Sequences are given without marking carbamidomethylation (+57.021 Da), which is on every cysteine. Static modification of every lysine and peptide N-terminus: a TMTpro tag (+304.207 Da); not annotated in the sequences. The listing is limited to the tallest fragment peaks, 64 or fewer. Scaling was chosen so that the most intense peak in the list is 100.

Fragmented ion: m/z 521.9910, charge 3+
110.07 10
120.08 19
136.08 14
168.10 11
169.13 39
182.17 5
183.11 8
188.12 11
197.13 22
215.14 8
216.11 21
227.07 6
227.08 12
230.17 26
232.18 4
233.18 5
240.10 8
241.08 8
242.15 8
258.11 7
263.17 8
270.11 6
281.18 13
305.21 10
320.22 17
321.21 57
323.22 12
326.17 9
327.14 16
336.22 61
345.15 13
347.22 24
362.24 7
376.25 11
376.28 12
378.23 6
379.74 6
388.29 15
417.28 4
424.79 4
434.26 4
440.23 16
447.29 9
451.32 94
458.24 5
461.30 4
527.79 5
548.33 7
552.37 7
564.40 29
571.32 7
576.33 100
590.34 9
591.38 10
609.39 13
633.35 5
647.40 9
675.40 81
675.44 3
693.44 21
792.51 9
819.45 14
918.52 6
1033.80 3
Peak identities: 451.32 y1 +K | 564.40 y2 +L | 693.44 y3 +E | 347.22 y3++ | 792.51 y4 +V | 376.25 b1 +A | 447.29 b2 +A | 576.33 b3 +E | 675.40 b4 +V | 675.44 y3-H2O | 548.33 a3 | 647.40 a4 | 326.17 internal-EVP | 305.21 whole tag
Sequences that fit:
- AAEVPVELK (prob. 99%)
PTMs: only the fixed ones; Molecular formula: C59[13C]14H124N12[15N]4O20; Monoisotopic mass: 1562.9529 Da; Cleavages seen: 8 of 8; Measured neutral mass: 1562.951 Da

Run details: Enzyme: trypsin. The spectra were recorded on Orbitrap Exploris 480. Where isotope peaks gave a fragment's charge, it was converted to its singly charged m/z.